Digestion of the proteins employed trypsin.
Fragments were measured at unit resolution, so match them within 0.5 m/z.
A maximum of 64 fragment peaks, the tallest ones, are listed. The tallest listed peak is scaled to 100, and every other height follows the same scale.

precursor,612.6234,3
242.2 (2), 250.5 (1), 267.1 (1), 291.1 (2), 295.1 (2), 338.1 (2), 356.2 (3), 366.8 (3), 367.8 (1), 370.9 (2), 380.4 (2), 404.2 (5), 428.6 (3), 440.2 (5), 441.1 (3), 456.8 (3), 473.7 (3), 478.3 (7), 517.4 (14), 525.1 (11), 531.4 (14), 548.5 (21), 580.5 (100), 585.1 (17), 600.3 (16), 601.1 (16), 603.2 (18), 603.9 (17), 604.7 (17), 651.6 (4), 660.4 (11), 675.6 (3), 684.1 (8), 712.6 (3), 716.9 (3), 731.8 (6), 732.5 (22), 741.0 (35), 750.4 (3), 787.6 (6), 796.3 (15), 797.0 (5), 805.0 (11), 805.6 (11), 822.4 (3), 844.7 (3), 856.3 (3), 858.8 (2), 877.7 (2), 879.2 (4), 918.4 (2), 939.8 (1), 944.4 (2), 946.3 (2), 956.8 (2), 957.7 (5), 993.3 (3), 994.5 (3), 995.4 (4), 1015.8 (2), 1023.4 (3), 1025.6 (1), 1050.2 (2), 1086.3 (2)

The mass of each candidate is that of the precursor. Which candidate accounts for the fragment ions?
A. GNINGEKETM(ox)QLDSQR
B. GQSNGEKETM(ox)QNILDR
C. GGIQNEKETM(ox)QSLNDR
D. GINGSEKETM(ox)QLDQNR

(C)
Series b and y, matched ions: 2 for A, 3 for B, 16 for C and 1 for D.

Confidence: firm
Peak assignments:
404.2	y3
517.4	y4
604.7	y5
732.5	y6
366.8	y6++
440.2	y7++
684.1	y11++
741.0	y12++
805.0	y13++
356.2	b4
957.7	b9
660.4	b12++
716.9	b13++
796.3	y13-H2O++ or y13-NH3++